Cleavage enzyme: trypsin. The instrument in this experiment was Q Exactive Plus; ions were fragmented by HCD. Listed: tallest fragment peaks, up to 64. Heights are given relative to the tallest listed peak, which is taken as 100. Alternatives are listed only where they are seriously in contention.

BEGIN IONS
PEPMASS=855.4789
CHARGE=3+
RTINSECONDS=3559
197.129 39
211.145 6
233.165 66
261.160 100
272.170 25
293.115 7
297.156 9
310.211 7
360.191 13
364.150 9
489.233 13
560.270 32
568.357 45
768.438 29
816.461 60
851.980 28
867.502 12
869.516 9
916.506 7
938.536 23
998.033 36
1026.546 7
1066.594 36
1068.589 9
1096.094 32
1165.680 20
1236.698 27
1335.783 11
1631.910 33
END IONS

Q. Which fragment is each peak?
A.
m/z 272.17: y2 +PR
m/z 568.36: y5 +PAK
m/z 768.44: y7 +AE
m/z 867.50: y8 +V
m/z 938.54: y9 +A
m/z 1066.59: y10 +Q
m/z 1165.68: y11 +V
m/z 1236.70: y12 +A
m/z 1335.78: y13 +V
m/z 1631.91: y17
m/z 816.46: y17²⁺
m/z 851.98: y18²⁺ +A
m/z 916.51: y19²⁺ +E
m/z 998.03: y20²⁺ +Y
m/z 1096.09: y22²⁺ +PV
m/z 261.16: b2 +IF
m/z 233.17: a2
m/z 197.13: int(PV)
m/z 211.15: int(LP)
m/z 297.16: int(APAG)
m/z 310.21: int(LPV)
m/z 360.19: int(PVY)
m/z 364.15: int(YEA)
m/z 489.23: int(PVYE)
m/z 560.27: int(PVYEA)

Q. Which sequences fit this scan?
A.
- IFLPVYEAPAGAVAVQAVAEPAKPR [confident, 99%]

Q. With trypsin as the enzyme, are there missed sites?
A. None were missed.

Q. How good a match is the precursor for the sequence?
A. Calculation gives m/z 855.4794, hence an error of -0.5 ppm.

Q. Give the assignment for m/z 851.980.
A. m/z 851.980 is identified as y18²⁺, representing the last 18 residues (APAGAVAVQAVAEPAKPR), charge 2+.